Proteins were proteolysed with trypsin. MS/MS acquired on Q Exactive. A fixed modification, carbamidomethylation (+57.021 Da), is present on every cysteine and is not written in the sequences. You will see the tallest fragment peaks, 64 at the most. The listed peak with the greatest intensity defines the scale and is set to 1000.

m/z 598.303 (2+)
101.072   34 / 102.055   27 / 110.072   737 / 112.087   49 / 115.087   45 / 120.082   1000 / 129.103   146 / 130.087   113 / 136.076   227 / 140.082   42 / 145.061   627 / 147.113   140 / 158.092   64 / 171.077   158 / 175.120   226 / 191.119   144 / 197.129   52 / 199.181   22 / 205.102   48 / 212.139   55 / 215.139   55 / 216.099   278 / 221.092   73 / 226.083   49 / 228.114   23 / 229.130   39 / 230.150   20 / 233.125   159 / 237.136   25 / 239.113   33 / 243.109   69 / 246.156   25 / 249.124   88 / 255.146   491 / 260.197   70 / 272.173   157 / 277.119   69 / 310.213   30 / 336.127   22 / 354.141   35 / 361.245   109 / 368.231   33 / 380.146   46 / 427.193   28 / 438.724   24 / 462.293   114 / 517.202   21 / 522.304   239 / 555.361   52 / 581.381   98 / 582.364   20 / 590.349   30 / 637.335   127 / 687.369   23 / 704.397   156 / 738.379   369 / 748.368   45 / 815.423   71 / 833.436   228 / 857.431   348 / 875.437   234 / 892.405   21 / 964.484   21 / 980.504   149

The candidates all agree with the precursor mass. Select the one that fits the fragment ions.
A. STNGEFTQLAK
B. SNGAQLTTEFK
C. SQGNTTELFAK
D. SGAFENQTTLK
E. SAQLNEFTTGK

D = SGAFENQTTLK.

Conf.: very strong
Labelled peaks: 101.072 -> Q immonium, 102.055 -> E immonium, 120.082 -> F immonium, 129.103 -> y1-18, 130.087 -> y1-17, 145.061 -> b2, 147.113 -> y1, 216.099 -> b3, 260.197 -> y2, 361.245 -> y3, 462.293 -> y4, 590.349 -> y5, 687.369 -> y6-17, 704.397 -> y6, 815.423 -> y7-18, 833.436 -> y7, 980.504 -> y8